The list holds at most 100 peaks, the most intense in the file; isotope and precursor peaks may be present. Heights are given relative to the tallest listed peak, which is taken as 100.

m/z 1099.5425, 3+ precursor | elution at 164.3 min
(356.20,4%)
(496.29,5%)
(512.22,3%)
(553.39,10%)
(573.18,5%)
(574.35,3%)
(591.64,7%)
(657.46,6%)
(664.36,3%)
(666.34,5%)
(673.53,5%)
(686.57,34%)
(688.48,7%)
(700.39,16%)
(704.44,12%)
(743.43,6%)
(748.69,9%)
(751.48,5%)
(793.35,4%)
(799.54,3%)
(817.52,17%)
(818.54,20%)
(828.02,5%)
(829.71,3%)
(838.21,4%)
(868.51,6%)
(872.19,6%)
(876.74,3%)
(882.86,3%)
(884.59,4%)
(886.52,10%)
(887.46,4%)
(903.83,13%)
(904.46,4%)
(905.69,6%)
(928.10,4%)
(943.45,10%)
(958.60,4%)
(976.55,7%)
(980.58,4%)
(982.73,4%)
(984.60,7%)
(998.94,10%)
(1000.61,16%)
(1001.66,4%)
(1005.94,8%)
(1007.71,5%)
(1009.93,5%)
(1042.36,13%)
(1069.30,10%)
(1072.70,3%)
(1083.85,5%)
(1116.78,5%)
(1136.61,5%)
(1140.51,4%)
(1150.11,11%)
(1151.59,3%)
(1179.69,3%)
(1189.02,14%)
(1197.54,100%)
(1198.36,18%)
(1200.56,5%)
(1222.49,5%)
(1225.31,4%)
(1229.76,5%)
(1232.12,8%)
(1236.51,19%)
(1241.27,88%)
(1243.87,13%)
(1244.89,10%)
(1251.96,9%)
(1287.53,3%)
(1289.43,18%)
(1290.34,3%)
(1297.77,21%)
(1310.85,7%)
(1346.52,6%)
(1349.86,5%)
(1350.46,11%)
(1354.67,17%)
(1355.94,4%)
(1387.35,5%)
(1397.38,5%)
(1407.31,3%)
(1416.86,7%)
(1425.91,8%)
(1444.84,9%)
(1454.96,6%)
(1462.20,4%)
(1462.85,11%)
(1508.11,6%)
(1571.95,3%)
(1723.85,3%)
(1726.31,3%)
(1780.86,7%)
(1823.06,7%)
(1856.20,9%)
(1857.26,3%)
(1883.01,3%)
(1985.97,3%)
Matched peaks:
- y4, 496.29
- y5, 553.39
- y6, 700.39
- y8, 886.52
- y9, 1000.61
- y12^2+, 686.57
- y19^2+, 1005.94
- y24^2+, 1197.54
- b5, 704.44
- b6, 817.52
- b7, 904.46
- b11, 1229.76
- b18^2+, 928.10
- b28^2+, 1444.84
- y8-H2O, 868.51
- y12-NH3, 1354.67
- y8 M+1, 887.46
Hits:
1. (+43.01)-LFWTLLSPNGGGEPTGALAEEINSVFGSFDK (weak, 40%)
Precursor neutral mass: 3295.606 Da

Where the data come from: Sample from Bacillus subtilis subsp. subtilis str. 168. Conditions of this sample: strain: 168 trp+; material: cells; extract: Lys-C digest; method: LTQ Orbitrap Elite, CID. The fragmentation method was CID. Expect fragment mass errors of up to 0.5 m/z.